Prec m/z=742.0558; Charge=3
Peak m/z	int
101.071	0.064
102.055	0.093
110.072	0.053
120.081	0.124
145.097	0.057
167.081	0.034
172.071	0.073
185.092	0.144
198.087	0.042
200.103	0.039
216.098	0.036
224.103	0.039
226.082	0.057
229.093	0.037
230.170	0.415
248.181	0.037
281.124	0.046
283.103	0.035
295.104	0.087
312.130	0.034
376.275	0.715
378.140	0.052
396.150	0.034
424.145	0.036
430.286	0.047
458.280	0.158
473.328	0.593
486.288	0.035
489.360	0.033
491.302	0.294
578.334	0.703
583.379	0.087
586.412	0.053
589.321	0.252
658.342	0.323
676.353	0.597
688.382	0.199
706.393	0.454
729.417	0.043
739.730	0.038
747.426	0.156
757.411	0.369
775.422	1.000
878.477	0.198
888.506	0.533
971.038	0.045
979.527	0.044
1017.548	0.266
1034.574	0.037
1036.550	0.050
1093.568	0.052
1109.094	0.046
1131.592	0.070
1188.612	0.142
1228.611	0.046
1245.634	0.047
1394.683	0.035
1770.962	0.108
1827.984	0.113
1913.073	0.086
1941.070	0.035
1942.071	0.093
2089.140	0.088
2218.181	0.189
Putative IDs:
1) (+229.16)-DLMSVIENGGTTAQSDK(+229.16) | tentative, 50%
2) (+229.16)-DIMSVIENGGTTAQSDK(+229.16) | tentative, 50%
The I/L forms fit the peaks equally well.
Observed mass: 2223.146 Da
Interpreted peaks, assuming the first: imm. Q = 101.071, imm. E = 102.055, internal NG = 172.071, internal QS-18 = 198.087, internal AQ = 200.103, internal QS = 216.098, internal NGG = 229.093, intact tag = 230.170, y1 = 376.275, a2 = 430.286, b2 = 458.280, y2 = 491.302, y3 = 578.334, b3 = 589.321, b4-18 = 658.342, b4 = 676.353, y4-18 = 688.382, y4 = 706.393, a5 = 747.426, b5-18 = 757.411, b5 = 775.422, y6 = 878.477, b6 = 888.506, y7 = 979.527, b7 = 1017.548, y8 = 1036.550, y9 = 1093.568, b8 = 1131.592, b9 = 1188.612, b10-17 = 1228.611, b10 = 1245.634

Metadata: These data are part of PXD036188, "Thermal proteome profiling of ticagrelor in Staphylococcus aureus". Sample species: Staphylococcus aureus. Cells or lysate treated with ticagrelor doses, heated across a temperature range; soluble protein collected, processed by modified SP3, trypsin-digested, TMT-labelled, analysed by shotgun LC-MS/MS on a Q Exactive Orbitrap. Sample conditions: tmt mix: ticagrelor doses and temperatures (2D thermal proteome profiling). The protease here was trypsin. MS used: Q Exactive.